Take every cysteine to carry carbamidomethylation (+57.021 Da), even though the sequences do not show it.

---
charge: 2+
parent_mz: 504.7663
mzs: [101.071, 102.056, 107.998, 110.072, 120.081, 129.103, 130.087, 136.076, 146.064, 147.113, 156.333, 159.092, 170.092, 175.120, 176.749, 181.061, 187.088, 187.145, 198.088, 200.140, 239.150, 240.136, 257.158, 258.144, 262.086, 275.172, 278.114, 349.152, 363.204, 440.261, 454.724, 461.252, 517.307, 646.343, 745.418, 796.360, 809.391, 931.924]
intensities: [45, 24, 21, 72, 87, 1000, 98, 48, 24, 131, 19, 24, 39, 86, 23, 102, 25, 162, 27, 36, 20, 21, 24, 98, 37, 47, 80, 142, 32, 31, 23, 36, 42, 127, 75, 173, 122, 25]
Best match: AKYNAWQK, 99%
Modifications: none
Calculated monoisotopic mass: 1007.5189 Da
Mass error: -0.8 ppm
Source protein: ACB domain-containing protein (NCU06346, Q7S9W0)
Residues: 54-61
Order not shown by the fragments: A1-K2, N4-A5
Fragment matches: y1-18 = 129.10, int YNA = 349.15, y1 = 147.11, y6 = 809.39, y1-17 = 130.09, y2-17 = 258.14, Y immonium = 136.08, y2 = 275.17, Q immonium = 101.07, y3 = 461.25, b2 = 200.14, b3 = 363.20, W immonium = 159.09

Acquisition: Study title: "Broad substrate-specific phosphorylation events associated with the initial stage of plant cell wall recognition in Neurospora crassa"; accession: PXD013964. The biological source of the sample is Neurospora crassa. Experimental condition: strain: FGSC 2489; genotype: wild type; medium: Vogel's salts, pre-grown on 2% sucrose; treatment: D-galacturonic acid + L-rhamnose; dose: 1 mM each; time: 2 minute. Proteolytic enzyme: trypsin. Acquisition instrument: Q Exactive.